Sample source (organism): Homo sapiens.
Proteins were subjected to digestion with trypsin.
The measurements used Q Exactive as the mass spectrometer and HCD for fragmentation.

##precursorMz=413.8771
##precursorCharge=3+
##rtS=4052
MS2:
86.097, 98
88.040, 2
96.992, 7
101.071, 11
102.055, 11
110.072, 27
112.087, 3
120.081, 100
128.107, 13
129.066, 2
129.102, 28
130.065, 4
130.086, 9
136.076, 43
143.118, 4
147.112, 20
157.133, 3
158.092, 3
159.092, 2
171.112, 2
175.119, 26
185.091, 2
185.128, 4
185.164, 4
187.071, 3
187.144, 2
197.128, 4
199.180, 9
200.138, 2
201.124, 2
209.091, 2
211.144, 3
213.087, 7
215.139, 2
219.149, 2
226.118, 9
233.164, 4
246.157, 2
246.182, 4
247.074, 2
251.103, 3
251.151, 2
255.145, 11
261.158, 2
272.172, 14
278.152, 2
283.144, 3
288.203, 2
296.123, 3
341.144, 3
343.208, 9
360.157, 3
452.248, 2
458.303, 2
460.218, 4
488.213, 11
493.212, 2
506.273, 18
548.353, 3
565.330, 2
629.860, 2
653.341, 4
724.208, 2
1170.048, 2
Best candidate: [Carbamidomethyl]-APDFVFYAPR
Assignment confidence: very likely
PTMs: carbamidomethylation on the N-terminus | Elemental formula: C60H82N14O15 | Monoisotopic mass: 1238.6084 Da | Share of listed intensity explained: 48% | Bonds covered: 9 of 9 | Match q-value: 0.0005
Explained peaks: 175.119 (y1) | 272.172 (y2) | 343.208 (y3) | 506.273 (y4) | 653.341 (y5) | 129.066 (b1) | 226.118 (b2) | 341.144 (b3) | 488.213 (b4) | 158.092 (y1-NH3) | 255.145 (y2-NH3) | 101.071 (a1) | 460.218 (a4) | 185.091 (internal-PD-CO) | 213.087 (internal-PD) | 360.157 (internal-PDF) | 88.040 (Imm-D) | 112.087 (Imm-R-NH3) | 120.081 (Imm-F) | 136.076 (Imm-Y)